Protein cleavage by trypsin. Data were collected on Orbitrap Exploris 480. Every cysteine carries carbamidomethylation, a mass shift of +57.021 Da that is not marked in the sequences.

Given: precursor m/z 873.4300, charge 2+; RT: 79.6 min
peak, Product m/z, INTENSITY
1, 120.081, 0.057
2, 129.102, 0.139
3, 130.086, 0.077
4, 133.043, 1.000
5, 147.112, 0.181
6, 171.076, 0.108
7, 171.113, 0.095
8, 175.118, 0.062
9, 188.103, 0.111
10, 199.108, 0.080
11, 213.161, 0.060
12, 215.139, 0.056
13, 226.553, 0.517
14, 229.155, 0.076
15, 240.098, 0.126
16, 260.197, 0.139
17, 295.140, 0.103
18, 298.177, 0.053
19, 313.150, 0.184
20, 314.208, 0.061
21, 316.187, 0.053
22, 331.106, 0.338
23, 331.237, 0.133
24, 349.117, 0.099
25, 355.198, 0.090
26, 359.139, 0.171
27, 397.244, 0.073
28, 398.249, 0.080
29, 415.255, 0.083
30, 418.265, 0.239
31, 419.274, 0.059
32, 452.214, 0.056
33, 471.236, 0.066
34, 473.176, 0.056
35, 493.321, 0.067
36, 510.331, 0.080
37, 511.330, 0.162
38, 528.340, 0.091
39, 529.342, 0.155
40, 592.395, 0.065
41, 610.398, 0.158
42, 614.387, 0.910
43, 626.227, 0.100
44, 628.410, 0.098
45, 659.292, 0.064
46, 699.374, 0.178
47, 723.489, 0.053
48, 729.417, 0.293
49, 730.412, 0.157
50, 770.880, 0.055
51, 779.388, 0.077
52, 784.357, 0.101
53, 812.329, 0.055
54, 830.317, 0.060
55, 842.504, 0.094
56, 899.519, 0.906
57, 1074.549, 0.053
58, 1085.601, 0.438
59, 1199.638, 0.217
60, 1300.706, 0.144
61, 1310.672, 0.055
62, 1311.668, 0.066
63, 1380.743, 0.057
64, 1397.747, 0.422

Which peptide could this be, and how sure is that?
STCPTNWGIDPVSALK
How sure: 0.99

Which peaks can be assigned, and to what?
129.102: y1-18, 130.086: y1-17, 133.043: C(cam) immonium, 147.112: y1, 171.076: b2-18, 171.113: int. GI, 199.108: int. PT, 260.197: y2, 295.140: int. PTN-18, 313.150: int. PTN, 314.208: y3-17, 331.106: b3-18, 331.237: y3, 349.117: b3, 355.198: int. PVSA, 359.139: int. TCP, 418.265: y4, 471.236: int. NWGI, 614.387: y6, 699.374: y13(2+), 729.417: y7, 770.880: y14-17(2+), 779.388: y14(2+), 830.317: b7-17, 842.504: y8, 899.519: y9, 1085.601: y10, 1199.638: y11, 1300.706: y12, 1397.747: y13

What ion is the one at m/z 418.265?
Ion: y4. m/z: 418.265. Corresponds to the last 4 residues (SALK), charge 1+.

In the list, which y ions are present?
y1, y2, y3, y4, y6, y7, y8, y9, y10, y11, y12, y13 and y14.